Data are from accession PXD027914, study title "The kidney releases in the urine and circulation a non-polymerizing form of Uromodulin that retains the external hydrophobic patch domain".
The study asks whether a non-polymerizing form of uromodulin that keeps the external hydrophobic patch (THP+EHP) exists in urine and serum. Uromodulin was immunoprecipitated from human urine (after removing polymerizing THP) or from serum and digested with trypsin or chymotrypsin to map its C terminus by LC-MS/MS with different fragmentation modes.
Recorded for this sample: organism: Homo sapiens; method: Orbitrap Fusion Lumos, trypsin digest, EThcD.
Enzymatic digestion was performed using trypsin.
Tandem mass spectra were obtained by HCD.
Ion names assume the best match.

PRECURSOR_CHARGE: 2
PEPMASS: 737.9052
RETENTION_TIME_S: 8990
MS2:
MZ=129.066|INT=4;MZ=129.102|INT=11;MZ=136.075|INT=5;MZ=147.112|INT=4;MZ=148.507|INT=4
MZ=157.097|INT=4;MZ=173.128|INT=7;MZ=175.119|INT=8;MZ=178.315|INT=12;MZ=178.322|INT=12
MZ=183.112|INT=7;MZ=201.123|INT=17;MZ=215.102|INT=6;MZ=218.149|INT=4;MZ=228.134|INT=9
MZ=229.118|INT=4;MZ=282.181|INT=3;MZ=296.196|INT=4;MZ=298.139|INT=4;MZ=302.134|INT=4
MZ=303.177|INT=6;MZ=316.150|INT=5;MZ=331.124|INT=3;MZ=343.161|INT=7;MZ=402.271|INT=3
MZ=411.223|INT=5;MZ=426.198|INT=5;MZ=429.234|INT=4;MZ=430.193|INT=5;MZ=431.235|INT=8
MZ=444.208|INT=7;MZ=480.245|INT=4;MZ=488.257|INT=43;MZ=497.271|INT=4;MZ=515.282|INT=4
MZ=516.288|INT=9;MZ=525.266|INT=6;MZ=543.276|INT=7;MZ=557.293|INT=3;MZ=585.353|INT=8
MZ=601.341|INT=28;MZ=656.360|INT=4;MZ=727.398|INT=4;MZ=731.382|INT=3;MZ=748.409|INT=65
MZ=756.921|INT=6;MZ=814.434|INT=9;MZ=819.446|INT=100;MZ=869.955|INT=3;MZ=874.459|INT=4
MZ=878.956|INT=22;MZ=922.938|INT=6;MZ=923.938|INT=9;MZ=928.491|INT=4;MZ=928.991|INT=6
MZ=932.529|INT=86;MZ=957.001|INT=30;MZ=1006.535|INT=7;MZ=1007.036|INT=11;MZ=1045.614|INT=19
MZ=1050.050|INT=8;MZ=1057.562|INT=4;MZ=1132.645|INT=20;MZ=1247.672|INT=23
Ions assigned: 175.119 (y_1), 303.177 (y_2), 431.235 (y_3), 488.257 (y_4), 601.341 (y_5), 748.409 (y_6), 819.446 (y_7), 932.529 (y_8), 1045.614 (y_9), 1132.645 (y_10), 1247.672 (y_11), 129.066 (b_2), 228.134 (b_3), 343.161 (b_4), 430.193 (b_5), 543.276 (b_6), 656.360 (b_7), 727.398 (b_8), 874.459 (b_9), 731.382 (y_6-17), 525.266 (b_6-18), 515.282 (a_6), 173.128 (internal-SL-28), 183.112 (internal-SL-18), 201.123 (internal-SL), 215.102 (internal-VD), 298.139 (internal-DSL-18), 302.134 (internal-VDS), 316.150 (internal-DSL), 429.234 (internal-DSLL)
Best match: GAVDSLLAFIGQQR - leaning, 75% or GAVDSLLAFLGQQR - doubtful, 25%
Measured neutral mass: 1473.796 Da